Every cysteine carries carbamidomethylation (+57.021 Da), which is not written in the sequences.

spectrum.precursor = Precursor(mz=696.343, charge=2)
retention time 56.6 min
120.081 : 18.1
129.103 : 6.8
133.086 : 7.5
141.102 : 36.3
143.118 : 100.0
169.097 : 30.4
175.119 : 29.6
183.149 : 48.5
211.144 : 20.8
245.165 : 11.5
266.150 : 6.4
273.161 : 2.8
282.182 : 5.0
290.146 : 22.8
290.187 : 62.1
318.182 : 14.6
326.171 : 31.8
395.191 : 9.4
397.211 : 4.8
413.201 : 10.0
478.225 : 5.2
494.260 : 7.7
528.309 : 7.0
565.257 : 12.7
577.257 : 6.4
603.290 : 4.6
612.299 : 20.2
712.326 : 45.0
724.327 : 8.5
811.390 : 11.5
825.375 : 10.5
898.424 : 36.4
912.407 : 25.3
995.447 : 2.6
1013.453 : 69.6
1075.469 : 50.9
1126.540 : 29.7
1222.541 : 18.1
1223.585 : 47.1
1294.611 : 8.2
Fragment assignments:
175.12: y1 +R
478.23: y4 +SSE
565.26: y5 +S
712.33: y6 +F
811.39: y7 +V
898.42: y8 +S
1013.45: y9 +D
1126.54: y10 +L
1223.59: y11 +P
612.30: y11++
1294.61: y12 +A
169.10: b2 +PA
266.15: b3 +P
494.26: b5 +LD
995.45: y9-H2O
603.29: y11-H2O++
141.10: a2
183.15: int(PL-CO)
211.14: int(PL)
282.18: int(APL)
326.17: int(PLD)
413.20: int(PLDS)
120.08: Imm-F
Peptide: PAPLDSVFSSSER, 0.99
Formula: C60H94N16O22; Theoretical neutral mass: 1390.6729 Da; Species: Homo sapiens

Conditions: The sample was prepared from Homo sapiens. Fragmentation used: HCD.